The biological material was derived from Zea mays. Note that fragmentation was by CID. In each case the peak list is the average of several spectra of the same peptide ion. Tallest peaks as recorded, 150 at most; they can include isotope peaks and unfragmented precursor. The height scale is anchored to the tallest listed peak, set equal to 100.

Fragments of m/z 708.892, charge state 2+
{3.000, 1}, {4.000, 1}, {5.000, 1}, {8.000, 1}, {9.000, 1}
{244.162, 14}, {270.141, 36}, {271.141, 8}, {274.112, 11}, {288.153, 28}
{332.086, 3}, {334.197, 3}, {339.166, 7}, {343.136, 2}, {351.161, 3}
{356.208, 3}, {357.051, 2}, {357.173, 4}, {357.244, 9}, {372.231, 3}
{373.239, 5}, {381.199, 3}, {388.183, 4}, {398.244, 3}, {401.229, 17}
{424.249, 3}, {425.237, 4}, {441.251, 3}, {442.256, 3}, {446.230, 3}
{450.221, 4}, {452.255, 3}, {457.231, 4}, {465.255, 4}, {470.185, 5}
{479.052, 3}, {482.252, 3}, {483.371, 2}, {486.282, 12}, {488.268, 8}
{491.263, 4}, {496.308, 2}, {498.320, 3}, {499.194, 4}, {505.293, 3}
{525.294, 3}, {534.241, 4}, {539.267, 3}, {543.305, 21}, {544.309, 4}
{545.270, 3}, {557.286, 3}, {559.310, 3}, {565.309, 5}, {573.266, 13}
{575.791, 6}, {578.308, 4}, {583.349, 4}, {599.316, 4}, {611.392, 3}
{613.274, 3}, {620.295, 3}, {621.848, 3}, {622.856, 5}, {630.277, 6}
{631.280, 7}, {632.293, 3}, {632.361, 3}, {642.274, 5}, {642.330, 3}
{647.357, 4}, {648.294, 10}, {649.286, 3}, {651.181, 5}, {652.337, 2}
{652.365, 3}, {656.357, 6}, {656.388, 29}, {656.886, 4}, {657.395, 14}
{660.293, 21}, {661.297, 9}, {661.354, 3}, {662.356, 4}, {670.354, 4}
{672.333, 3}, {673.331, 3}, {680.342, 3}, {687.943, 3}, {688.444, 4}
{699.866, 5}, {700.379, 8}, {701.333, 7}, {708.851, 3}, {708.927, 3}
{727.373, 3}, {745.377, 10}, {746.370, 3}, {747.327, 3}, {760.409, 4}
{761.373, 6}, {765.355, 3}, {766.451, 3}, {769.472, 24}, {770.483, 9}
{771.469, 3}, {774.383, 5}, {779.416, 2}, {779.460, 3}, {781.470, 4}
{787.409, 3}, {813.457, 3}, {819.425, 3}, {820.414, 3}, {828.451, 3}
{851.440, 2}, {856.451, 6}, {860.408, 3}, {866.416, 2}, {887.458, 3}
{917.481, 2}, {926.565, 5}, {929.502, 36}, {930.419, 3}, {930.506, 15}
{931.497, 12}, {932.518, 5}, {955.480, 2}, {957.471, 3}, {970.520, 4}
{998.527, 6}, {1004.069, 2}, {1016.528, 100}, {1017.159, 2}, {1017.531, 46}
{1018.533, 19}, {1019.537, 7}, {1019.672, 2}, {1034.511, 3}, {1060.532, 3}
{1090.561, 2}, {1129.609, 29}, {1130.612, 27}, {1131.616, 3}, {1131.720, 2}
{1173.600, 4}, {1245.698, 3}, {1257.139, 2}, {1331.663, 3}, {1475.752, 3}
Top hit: SSLLSC[Carbamidomethyl]ILGEIPK - confident, 99%
Molecular formula: C62H109N15O20S
Calculated mass: 1415.7694 Da
Bonds covered: 10 of 12
Order taken from the database: P12-K13
Peak identities:
m/z 244.162: y2
m/z 270.141: b3-H2O
m/z 271.141: b3-H2O isotope
m/z 288.153: b3
m/z 357.244: y3
m/z 373.239: a4
m/z 401.229: b4
m/z 465.255: y8 2+
m/z 486.282: y4
m/z 488.268: b5
m/z 525.294: y5-H2O
m/z 543.305: y5
m/z 544.309: y5 isotope
m/z 565.309: y10 2+
m/z 620.295: a6
m/z 621.848: y11 2+
m/z 630.277: b6-H2O
m/z 648.294: b6
m/z 656.357: y12-H2O 2+
m/z 656.388: y6
m/z 657.395: y6 isotope
m/z 699.866: precursor-H2O 2+
m/z 700.379: precursor-NH3 2+
m/z 761.373: b7
m/z 769.472: y7
m/z 770.483: y7 isotope
m/z 856.451: b8-H2O
m/z 929.502: y8
m/z 930.506: y8 isotope
m/z 931.497: y8 2nd isotope
m/z 998.527: y9-H2O
m/z 1016.528: y9
m/z 1017.531: y9 isotope
m/z 1018.533: y9 2nd isotope
m/z 1019.537: y9 3rd isotope
m/z 1060.532: b10
m/z 1129.609: y10
m/z 1130.612: y10 isotope
m/z 1131.616: y10 2nd isotope
m/z 1173.600: b11